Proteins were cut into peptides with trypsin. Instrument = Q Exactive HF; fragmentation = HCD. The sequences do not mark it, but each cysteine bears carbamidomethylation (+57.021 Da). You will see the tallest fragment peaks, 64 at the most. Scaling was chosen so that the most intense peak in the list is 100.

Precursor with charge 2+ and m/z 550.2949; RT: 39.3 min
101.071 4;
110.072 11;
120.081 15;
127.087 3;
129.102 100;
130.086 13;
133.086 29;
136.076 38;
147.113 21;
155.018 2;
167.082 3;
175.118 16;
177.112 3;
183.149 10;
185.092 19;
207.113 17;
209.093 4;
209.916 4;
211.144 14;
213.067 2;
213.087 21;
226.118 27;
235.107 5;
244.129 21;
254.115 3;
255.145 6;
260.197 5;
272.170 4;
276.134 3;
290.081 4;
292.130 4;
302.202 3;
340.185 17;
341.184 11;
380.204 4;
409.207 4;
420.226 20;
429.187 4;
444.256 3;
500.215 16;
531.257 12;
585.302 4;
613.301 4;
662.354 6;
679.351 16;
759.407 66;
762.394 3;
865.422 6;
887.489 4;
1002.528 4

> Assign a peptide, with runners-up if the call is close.
PDKPLECLK [0.99]

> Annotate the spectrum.
* 147.113 = y1
* 260.197 = y2
* 420.226 = y3
* 662.354 = y5
* 759.407 = y6
* 380.204 = y6(2+)
* 444.256 = y7(2+)
* 1002.528 = y8
* 213.087 = b2
* 341.184 = b3
* 129.102 = y1-H2O
* 130.086 = y1-NH3
* 531.257 = y4-H2O
* 185.092 = a2
* 340.185 = internal-PLE
* 500.215 = internal-PLEC
* 613.301 = internal-PLECL

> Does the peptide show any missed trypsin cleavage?
No missed sites.

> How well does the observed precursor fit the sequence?
The theoretical m/z is 550.2944, which gives an error of +0.8 ppm.

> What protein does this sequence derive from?
sulfate adenylyltransferase (PHATRDRAFT_42282, B7GA44), residues 119 to 127.

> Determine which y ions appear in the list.
y1, y2, y3, y5, y6, y7 and y8.